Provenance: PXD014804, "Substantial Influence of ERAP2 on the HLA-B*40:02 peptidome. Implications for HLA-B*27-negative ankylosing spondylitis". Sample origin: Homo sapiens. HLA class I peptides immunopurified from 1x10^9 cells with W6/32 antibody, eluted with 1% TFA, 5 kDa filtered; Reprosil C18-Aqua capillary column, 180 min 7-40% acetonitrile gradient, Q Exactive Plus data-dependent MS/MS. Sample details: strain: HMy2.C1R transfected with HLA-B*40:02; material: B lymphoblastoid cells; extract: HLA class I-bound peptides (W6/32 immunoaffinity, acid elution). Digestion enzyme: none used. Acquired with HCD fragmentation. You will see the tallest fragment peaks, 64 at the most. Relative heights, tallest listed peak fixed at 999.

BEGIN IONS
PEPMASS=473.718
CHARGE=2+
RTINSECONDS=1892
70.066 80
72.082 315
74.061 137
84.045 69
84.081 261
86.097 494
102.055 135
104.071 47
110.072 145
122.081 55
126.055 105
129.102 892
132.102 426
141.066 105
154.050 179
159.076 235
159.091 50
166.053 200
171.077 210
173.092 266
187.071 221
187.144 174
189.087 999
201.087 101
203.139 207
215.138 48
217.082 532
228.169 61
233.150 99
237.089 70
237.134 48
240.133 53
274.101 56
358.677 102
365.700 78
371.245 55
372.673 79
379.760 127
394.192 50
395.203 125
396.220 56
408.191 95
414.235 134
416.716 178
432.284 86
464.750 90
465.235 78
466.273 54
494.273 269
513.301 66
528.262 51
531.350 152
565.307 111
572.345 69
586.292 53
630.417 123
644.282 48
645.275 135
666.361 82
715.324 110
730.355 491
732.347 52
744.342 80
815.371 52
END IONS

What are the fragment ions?
y1 (166.053), y2 (237.089), y5 (586.292), y7 (730.355), b2 (217.082), b3 (274.101), y2-CH4SO (173.092), a2 (189.087), internal-GSIH (395.203), imm(V) (72.082), imm(E-H2O) (84.045), imm(L/I) (86.097), imm(E) (102.055), imm(H) (110.072)

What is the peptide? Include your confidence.
SEGSIHVAM(+15.99) - confident, 99%